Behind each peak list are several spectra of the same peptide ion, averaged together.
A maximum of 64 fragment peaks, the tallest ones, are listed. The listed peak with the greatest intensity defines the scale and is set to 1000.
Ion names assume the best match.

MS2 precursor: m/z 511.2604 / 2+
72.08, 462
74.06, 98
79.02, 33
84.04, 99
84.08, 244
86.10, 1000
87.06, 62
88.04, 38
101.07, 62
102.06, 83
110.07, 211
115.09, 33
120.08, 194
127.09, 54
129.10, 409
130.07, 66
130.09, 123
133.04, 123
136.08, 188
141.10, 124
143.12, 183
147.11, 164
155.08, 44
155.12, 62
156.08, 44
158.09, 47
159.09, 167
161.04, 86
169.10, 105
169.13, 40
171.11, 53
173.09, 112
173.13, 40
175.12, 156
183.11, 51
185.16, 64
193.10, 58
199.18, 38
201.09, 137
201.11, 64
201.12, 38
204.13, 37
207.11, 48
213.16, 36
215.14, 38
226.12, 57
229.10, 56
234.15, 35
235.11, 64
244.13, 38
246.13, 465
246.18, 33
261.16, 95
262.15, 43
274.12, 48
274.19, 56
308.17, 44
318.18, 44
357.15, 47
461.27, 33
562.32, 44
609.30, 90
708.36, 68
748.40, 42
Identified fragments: {"y1": 147.11, "y2": 261.16, "y4": 461.27, "y5": 562.32, "y6": 748.40, "b2": 274.12, "y1-H2O": 129.10, "y1-NH3": 130.09, "y2-NH3": 244.13, "a1": 133.04, "a2": 246.13, "imm(T)": 74.06, "imm(K-NH3)": 84.08, "imm(L/I)": 86.10, "imm(N)": 87.06, "imm(W)": 159.09}
Putative IDs:
1. C[+57.0215]IWTSLNK (confident)
Modified residues: carbamidomethylation on C1; Calculated monoisotopic mass: 1020.5063 Da; Order not shown by the fragments: C1-I2, S5-L6

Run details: Sample organism: Escherichia coli. Fragmentation mode: HCD.